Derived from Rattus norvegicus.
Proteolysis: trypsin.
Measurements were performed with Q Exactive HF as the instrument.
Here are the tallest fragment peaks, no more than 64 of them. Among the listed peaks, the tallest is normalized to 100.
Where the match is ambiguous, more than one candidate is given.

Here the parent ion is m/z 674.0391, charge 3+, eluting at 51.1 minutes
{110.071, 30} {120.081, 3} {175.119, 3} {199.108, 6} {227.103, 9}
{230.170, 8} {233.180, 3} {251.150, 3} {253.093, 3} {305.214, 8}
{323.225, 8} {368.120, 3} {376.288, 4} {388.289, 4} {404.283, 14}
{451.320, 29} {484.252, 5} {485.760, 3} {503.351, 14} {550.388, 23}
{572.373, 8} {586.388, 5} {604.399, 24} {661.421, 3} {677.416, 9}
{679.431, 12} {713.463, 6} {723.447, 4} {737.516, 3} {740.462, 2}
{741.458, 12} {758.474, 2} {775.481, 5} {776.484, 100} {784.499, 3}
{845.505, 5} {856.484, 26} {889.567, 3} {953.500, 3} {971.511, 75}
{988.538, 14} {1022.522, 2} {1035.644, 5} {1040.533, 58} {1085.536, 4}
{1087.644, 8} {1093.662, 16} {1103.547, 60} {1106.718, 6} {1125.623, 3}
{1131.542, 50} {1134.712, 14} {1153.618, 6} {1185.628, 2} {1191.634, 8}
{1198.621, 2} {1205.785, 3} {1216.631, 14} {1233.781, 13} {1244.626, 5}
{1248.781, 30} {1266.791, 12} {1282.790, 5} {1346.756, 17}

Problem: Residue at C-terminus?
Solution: Lysine, written K.

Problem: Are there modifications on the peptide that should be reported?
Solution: Yes, a TMTpro tag on the N-terminus, carbamidomethylation on C7 and a TMTpro tag on K12.

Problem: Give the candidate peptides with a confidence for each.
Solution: (+304.21)-VVTHDDC(+57.02)IPEVK(+304.21) 99%

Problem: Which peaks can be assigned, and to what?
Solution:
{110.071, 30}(immonium H) {120.081, 3}(unknown) {175.119, 3}(unknown) {199.108, 6}(internal PE-CO) {227.103, 9}(internal PE)
{230.170, 8}(unknown) {233.180, 3}(unknown) {251.150, 3}(unknown) {253.093, 3}(internal HD) {305.214, 8}(whole tag)
{323.225, 8}(unknown) {368.120, 3}(internal HDD) {376.288, 4}(a(1)) {388.289, 4}(unknown) {404.283, 14}(b(1))
{451.320, 29}(y(1)) {484.252, 5}(unknown) {485.760, 3}(unknown) {503.351, 14}(b(2)) {550.388, 23}(y(2))
{572.373, 8}(unknown) {586.388, 5}(b(3)-H2O) {604.399, 24}(b(3)) {661.421, 3}(y(3)-H2O) {677.416, 9}(unknown)
{679.431, 12}(y(3)) {713.463, 6}(a(4)) {723.447, 4}(b(4)-H2O) {737.516, 3}(unknown) {740.462, 2}(unknown)
{741.458, 12}(b(4)) {758.474, 2}(y(4)-H2O) {775.481, 5}(unknown) {776.484, 100}(y(4)) {784.499, 3}(unknown)
{845.505, 5}(unknown) {856.484, 26}(b(5)) {889.567, 3}(y(5)) {953.500, 3}(b(6)-H2O) {971.511, 75}(b(6))
{988.538, 14}(unknown) {1022.522, 2}(unknown) {1035.644, 5}(unknown) {1040.533, 58}(unknown) {1085.536, 4}(unknown)
{1087.644, 8}(unknown) {1093.662, 16}(unknown) {1103.547, 60}(a(7)) {1106.718, 6}(unknown) {1125.623, 3}(unknown)
{1131.542, 50}(b(7)) {1134.712, 14}(unknown) {1153.618, 6}(unknown) {1185.628, 2}(unknown) {1191.634, 8}(unknown)
{1198.621, 2}(unknown) {1205.785, 3}(unknown) {1216.631, 14}(a(8)) {1233.781, 13}(unknown) {1244.626, 5}(b(8))
{1248.781, 30}(unknown) {1266.791, 12}(unknown) {1282.790, 5}(unknown) {1346.756, 17}(unknown)

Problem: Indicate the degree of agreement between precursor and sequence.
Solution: The deviation from the calculated m/z of 674.0391 is -0.1 ppm.

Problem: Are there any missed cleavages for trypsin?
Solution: Zero missed sites.

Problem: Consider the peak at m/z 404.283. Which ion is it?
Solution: The peak at m/z 404.283 belongs to b(1), i.e. the first residue (V), charge 1+.